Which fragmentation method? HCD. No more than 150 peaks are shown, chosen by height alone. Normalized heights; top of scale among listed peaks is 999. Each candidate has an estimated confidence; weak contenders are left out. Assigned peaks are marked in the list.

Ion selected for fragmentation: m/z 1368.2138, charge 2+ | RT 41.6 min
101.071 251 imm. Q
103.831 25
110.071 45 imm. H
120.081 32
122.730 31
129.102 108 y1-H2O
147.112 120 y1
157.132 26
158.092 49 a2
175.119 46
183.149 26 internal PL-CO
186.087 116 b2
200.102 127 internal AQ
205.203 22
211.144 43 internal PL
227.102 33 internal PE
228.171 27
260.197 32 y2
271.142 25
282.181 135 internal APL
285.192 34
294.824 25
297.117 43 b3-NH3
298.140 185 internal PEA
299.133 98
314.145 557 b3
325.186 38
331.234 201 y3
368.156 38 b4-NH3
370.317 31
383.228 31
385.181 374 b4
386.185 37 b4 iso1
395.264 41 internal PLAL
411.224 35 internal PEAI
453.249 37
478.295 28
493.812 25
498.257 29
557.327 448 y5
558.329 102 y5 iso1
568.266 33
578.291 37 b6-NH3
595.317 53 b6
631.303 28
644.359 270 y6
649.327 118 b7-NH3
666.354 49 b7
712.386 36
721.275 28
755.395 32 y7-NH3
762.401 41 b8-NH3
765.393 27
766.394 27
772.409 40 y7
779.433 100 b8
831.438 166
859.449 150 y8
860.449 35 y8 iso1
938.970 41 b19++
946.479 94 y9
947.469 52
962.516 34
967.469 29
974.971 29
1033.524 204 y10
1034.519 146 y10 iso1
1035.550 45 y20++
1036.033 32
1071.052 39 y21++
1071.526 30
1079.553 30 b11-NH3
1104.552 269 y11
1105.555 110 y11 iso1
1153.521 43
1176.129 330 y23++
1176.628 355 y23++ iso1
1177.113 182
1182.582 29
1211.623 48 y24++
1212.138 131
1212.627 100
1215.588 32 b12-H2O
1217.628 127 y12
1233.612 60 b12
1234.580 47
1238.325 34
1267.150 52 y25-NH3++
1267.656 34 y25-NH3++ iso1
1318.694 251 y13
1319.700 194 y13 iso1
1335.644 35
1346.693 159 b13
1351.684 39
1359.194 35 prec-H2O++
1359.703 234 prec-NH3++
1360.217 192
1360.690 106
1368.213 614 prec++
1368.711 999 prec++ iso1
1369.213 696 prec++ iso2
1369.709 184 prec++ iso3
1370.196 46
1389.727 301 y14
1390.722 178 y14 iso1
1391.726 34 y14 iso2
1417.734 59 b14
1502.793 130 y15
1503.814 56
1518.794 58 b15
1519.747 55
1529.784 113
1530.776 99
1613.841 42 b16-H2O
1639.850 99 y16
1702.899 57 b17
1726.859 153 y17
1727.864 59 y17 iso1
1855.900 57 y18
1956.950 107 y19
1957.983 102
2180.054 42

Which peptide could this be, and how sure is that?
NAQAPLALTESHLATLASSSQSPEAIK (prob. 0.99)

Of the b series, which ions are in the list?
b2, b3, b4, b6, b7, b8, b12, b13, b14, b15, b17 and b19.